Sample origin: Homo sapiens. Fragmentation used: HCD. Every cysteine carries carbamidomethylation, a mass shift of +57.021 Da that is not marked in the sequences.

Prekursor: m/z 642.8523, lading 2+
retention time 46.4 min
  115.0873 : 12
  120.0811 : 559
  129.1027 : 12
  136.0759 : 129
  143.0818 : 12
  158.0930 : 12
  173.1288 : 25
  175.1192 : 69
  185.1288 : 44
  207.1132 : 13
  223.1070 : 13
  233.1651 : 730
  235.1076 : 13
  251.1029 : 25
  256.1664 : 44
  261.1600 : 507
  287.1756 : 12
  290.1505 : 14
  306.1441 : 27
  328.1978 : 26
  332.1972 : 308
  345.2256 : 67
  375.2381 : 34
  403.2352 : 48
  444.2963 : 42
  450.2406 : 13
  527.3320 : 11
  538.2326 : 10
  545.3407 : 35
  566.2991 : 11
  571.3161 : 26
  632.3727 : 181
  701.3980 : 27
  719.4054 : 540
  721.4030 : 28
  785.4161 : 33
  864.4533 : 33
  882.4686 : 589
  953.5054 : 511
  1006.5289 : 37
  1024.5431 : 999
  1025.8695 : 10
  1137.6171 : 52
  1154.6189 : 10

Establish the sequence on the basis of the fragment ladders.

Converting the precursor at m/z 642.8523 (2+) to neutral mass gives 1283.690 Da.

The y-ion series, read from the C-terminus, with a start of 19.018 (water plus a proton):
y1 175.1192: +156.1014 = R
y3 345.2256: +170.1064 = a gap (could be A + V, or G + L/I, in either order)
y4 444.2963: +99.0707 = V
y5 545.3407: +101.0444 = T
y6 632.3727: +87.0320 = S
y7 719.4054: +87.0327 = S
y8 882.4686: +163.0632 = Y
y9 953.5054: +71.0368 = A
y10 1024.5431: +71.0377 = A
y11 1137.6171: +113.0740 = L/I
Intact peptide (MH+) less the final y ion: 147.08 = F

b series from the N-terminal end, starting value H+ (1.007):
b2 261.1600: +260.1527 = a gap (could be F + L/I, in either order)
b3 332.1972: +71.0372 = A
b4 403.2352: +71.0380 = A
b5 566.2991: +163.0639 = Y

Reading, N- to C-terminus: FLAAYSSTV<170.1064>R (unresolved stretches are given as masses). Mass does not tell L from I, so L stands for either.

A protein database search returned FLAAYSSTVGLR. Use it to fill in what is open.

GL weighs 170.106, for the gap of 170.1064.
Whole peptide: calculated 1283.687 Da, measured 1283.690.

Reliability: confident
Ion assignments: [(1024.5431, "y(10)"), (233.1651, "a(2)"), (882.4686, "y(8)"), (120.0811, "Imm-F"), (719.4054, "y(7)"), (953.5054, "y(9)"), (261.1600, "b(2)"), (332.1972, "b(3)"), (632.3727, "y(6)"), (136.0759, "Imm-Y"), (175.1192, "y(1)"), (345.2256, "y(3)"), (1137.6171, "y(11)"), (403.2352, "b(4)"), (185.1288, "internal-LA"), (256.1664, "internal-LAA"), (444.2963, "y(4)"), (1006.5289, "y(10)-18"), (545.3407, "y(5)"), (375.2381, "a(4)"), (864.4533, "y(8)-18"), (701.3980, "y(7)-18"), (306.1441, "internal-AAY"), (328.1978, "y(3)-17"), (251.1029, "internal-YS"), (207.1132, "internal-AY-28"), (235.1076, "internal-AY"), (223.1070, "internal-YS-28"), (143.0818, "internal-AA"), (115.0873, "internal-AA-28"), (158.0930, "y(1)-17"), (527.3320, "y(5)-18"), (566.2991, "b(5)")]